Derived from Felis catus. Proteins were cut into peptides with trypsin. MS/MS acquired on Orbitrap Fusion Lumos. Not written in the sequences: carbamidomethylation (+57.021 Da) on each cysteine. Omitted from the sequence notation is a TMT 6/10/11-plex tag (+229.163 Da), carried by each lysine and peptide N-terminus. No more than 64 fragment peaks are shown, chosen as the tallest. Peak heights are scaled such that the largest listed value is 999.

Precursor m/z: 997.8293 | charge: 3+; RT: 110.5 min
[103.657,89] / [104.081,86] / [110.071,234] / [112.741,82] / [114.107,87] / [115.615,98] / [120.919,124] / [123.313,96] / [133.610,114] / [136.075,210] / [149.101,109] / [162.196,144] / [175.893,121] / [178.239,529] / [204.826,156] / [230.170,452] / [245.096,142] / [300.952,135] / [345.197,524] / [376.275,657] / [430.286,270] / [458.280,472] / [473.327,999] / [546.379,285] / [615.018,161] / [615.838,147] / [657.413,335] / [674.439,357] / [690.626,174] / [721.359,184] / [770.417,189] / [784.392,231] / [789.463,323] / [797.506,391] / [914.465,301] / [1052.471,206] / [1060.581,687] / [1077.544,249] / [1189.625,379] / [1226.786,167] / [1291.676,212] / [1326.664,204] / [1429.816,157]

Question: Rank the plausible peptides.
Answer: DLPSQGSYTLMQDHEGDVDQGLK (high)

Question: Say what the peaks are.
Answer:
376.275  y1
546.379  y3
674.439  y4
789.463  y5
1060.581  y8
1189.625  y9
1326.664  y10
721.359  y11++
345.197  b1
458.280  b2
770.417  b5
914.465  b7
1077.544  b8
1291.676  b10
1052.471  b17++
657.413  y4-NH3
430.286  a2
110.071  Imm-H
136.075  Imm-Y
230.170  intact tag

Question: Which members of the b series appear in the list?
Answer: b1, b2, b5, b7, b8, b10 and b17.

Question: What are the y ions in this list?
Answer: y1, y3, y4, y5, y8, y9, y10 and y11.

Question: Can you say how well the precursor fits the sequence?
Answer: From the calculated m/z, 997.8305, an error of -1.2 ppm follows.